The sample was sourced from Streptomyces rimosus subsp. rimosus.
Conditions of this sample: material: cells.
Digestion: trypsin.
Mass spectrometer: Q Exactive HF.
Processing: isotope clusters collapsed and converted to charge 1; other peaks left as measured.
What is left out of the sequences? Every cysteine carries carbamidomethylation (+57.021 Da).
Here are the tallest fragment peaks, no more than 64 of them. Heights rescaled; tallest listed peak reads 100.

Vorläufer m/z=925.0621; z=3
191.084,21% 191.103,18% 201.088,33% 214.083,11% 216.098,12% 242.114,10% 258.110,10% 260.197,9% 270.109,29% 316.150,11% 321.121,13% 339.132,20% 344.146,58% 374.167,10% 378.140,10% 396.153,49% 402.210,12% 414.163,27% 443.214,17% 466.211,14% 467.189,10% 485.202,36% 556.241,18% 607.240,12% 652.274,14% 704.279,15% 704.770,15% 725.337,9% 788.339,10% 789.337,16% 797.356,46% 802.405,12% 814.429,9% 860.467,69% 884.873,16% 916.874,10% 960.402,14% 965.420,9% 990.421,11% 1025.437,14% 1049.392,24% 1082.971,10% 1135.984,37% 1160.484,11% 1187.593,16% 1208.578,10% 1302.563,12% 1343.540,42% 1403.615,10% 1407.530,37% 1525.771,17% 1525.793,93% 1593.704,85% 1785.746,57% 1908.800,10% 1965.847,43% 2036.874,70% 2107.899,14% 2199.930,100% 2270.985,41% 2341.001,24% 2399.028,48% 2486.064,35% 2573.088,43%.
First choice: EASSGAAYAGEADPYRKPGDEDEDTTA [90%]
Formula: C114H169N31O50
Theoretical neutral mass: 2772.1635 Da
Mass error: +0.4 ppm
Intensity explained: 46%
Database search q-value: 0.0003
Protein match: Ribosome-binding factor A (rbfA, A0ABY3YX33)
Location: 122-148
Protein's organism: Streptomyces rimosus
Precursor neutral mass: 2772.164 Da
Fragment annotation:
191.084,21%(n/a) 191.103,18%(y2) 201.088,33%(b2) 214.083,11%(n/a) 216.098,12%(int(SGA)) 242.114,10%(n/a) 258.110,10%(int(AGE)) 260.197,9%(n/a) 270.109,29%(b3-H2O) 316.150,11%(n/a) 321.121,13%(n/a) 339.132,20%(n/a) 344.146,58%(n/a) 374.167,10%(n/a) 378.140,10%(n/a) 396.153,49%(n/a) 402.210,12%(n/a) 414.163,27%(b5-H2O) 443.214,17%(n/a) 466.211,14%(n/a) 467.189,10%(n/a) 485.202,36%(b6-H2O) 556.241,18%(b7-H2O) 607.240,12%(n/a) 652.274,14%(n/a) 704.279,15%(n/a) 704.770,15%(n/a) 725.337,9%(n/a) 788.339,10%(n/a) 789.337,16%(n/a) 797.356,46%(y14^2) 802.405,12%(n/a) 814.429,9%(n/a) 860.467,69%(n/a) 884.873,16%(n/a) 916.874,10%(n/a) 960.402,14%(n/a) 965.420,9%(n/a) 990.421,11%(n/a) 1025.437,14%(n/a) 1049.392,24%(y10) 1082.971,10%(n/a) 1135.984,37%(y21^2) 1160.484,11%(n/a) 1187.593,16%(n/a) 1208.578,10%(n/a) 1302.563,12%(n/a) 1343.540,42%(n/a) 1403.615,10%(n/a) 1407.530,37%(n/a) 1525.771,17%(n/a) 1525.793,93%(n/a) 1593.704,85%(y14) 1785.746,57%(n/a) 1908.800,10%(y17) 1965.847,43%(y18) 2036.874,70%(y19) 2107.899,14%(n/a) 2199.930,100%(y20) 2270.985,41%(y21) 2341.001,24%(n/a) 2399.028,48%(y23) 2486.064,35%(y24) 2573.088,43%(y25).